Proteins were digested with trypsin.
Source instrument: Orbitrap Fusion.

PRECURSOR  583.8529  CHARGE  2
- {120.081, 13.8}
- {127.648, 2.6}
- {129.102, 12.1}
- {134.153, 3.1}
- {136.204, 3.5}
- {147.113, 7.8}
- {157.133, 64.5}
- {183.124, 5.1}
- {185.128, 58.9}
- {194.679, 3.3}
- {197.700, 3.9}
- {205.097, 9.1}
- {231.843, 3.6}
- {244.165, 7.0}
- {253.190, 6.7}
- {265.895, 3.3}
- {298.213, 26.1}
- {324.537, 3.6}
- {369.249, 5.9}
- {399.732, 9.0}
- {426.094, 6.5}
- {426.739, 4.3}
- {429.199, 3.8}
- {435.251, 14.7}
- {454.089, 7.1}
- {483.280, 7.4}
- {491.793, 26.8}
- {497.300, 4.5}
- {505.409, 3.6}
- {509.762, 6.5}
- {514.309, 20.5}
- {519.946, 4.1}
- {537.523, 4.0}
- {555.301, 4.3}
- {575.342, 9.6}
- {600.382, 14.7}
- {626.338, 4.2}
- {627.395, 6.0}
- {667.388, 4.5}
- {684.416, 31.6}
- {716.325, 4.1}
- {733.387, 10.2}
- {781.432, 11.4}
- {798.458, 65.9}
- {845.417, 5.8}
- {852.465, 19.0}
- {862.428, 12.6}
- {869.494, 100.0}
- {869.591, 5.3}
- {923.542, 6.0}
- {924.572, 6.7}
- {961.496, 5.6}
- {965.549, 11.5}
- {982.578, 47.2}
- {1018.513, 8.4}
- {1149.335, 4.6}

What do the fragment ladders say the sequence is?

Taking the precursor at m/z 583.8529 with its charge of 2+, we get a neutral mass of 1165.691 Da.

We read the y series from the C-terminus, starting from water plus a proton (19.018):
y1 147.113: +128.095 = K
y2 244.165: +97.052 = P
y4 514.309: +270.144 = a gap that may be N + R (this step gives no order)
y5 627.395: +113.086 = L/I
y6 684.416: +57.021 = G
y7 798.458: +114.042 = N
y8 869.494: +71.036 = A
y9 982.578: +113.084 = L/I
Mass difference, last y ion to MH+: 184.12 = a gap that may be A + L/I (this step gives no order)

b ladder, read from the N-terminal end, beginning with a proton (1.007):
b2 185.128: +184.121 = a gap that may be A + L/I (this step gives no order)
b3 298.213: +113.085 = L/I
b4 369.249: +71.036 = A
b 923.542: +554.293 = an unresolved gap
Interval from the last b ion to the full peptide (MH+ less H2O): 225.15 = a gap that may be K + P (this step gives no order)

Together the steps give [184.121 Da]LANGL[270.144 Da]PK, with each open stretch written as its mass. L is written for L/I.

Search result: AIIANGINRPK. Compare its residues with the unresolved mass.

- AI: calculated 184.121, observed 184.121
- NR: calculated 270.144, observed 270.144
Calculated mass 1165.693 Da; observed 1165.691 Da.

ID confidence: very high
Fragment ions: 129.10 y1-H2O+ | 147.11 y1+ | 157.13 a2+ | 185.13 b2+ | 244.17 y2+ | 298.21 b3+ | 369.25 b4+ | 399.73 y7++ | 426.74 y8-NH3++ | 435.25 y8++ | 483.28 y9-NH3++ | 491.79 y9++ | 514.31 y4+ | 575.34 prec-NH3++ | 627.40 y5+ | 667.39 y6-NH3+ | 684.42 y6+ | 781.43 y7-NH3+ | 798.46 y7+ | 852.47 y8-NH3+ | 869.49 y8+ | 923.54 b9+ | 965.55 y9-NH3+ | 982.58 y9+
Probably co-isolated: FGVETDRVDK (2+), giving 205.10 b2+ | 733.39 y6+ | 862.43 y7+ | 961.50 y8+ | 1018.51 y9+